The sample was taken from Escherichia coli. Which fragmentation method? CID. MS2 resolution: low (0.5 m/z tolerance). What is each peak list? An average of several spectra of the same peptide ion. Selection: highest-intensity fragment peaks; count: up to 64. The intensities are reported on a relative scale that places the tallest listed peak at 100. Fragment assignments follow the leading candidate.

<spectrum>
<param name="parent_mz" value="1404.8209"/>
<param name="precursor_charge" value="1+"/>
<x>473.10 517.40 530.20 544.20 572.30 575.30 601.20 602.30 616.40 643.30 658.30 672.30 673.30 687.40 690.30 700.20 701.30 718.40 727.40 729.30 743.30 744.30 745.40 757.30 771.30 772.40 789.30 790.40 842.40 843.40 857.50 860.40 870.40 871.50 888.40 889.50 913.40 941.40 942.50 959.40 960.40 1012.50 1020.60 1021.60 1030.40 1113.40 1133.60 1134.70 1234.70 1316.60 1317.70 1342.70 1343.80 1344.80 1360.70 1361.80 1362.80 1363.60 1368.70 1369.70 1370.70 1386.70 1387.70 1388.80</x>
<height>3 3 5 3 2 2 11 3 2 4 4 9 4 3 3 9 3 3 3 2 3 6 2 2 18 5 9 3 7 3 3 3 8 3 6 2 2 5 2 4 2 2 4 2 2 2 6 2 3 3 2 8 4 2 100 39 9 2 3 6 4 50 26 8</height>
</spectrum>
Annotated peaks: 789.30: b8 | 700.20: b7-H2O | 771.30: b8-H2O | 870.40: b9-H2O | 941.40: b10-H2O | 1012.50: b11-H2O | 1386.70: parent-H2O | 701.30: b7-H2O isotope | 772.40: b8-H2O isotope | 790.40: b8 isotope | 871.50: b9-H2O isotope | 942.50: b10-H2O isotope
Leading candidate: AVTLYLGAVAATVR [confident]
Modified residues: none; Formula: C64H109N17O18; Calculated monoisotopic mass: 1403.8136 Da; Intensity explained: 25%; Source protein: Small ribosomal subunit protein uS2 (rpsB, P0A7V0); Organism: Escherichia coli; Stretches of unproven order: A1-A8, V9-R14